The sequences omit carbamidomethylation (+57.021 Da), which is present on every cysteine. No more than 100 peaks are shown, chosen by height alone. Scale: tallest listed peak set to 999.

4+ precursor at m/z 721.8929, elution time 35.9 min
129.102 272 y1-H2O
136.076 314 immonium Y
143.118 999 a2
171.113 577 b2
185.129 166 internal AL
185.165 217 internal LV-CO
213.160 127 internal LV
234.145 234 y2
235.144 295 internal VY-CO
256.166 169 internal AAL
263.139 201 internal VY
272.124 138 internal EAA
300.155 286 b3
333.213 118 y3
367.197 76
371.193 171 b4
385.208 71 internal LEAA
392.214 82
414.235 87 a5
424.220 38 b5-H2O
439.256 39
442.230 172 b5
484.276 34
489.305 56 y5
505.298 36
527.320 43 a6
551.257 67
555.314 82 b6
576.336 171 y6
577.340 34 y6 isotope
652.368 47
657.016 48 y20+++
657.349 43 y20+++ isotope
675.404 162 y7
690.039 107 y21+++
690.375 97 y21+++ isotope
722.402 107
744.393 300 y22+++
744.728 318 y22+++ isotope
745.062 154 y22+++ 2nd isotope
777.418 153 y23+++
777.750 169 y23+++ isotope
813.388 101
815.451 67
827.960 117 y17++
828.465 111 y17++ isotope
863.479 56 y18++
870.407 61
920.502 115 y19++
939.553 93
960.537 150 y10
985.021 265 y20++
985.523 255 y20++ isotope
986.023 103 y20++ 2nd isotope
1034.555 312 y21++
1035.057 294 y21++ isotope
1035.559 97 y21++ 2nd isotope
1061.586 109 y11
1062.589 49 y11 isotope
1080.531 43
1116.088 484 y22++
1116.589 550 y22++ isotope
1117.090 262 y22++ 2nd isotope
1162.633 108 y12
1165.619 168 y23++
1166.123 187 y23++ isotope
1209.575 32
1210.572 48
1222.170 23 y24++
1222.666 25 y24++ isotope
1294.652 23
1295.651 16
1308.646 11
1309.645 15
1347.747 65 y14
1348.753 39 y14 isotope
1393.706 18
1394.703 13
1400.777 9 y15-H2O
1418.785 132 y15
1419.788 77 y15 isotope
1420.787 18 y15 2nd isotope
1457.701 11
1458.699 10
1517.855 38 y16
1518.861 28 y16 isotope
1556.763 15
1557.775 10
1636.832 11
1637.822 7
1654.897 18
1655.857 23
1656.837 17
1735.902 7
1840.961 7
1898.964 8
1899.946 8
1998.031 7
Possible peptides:
1. GLEAALVYVENAHVAGKTTGEVVSGVVSK [0.99]
Modifications: none; Molecular formula: C127H210N34O42; Mass error: +2.9 ppm; Matched intensity: 90%; Bond coverage: 22 of 28; Protein: Cytoskeleton-associated protein 5 (CKAP5, Q14008); Taxon: Homo sapiens; Order not shown by the fragments: G1-L2, G16-K17, G20-V22, G25-V26, S28-K29

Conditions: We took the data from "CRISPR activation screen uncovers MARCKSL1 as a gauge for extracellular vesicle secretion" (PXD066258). Source species: Homo sapiens. The study asks how cells balance plasma membrane budding and late endosome fusion in extracellular vesicle release, following up a CRISPRa screen that identified MARCKSL1 as a regulator of CD63 surface display. These runs are gel bands from TurboID proximity biotinylation pull-downs used to find MARCKSL1 interaction partners in human cells. The peptides come from proteins digested with trypsin. How were the ions fragmented? By HCD.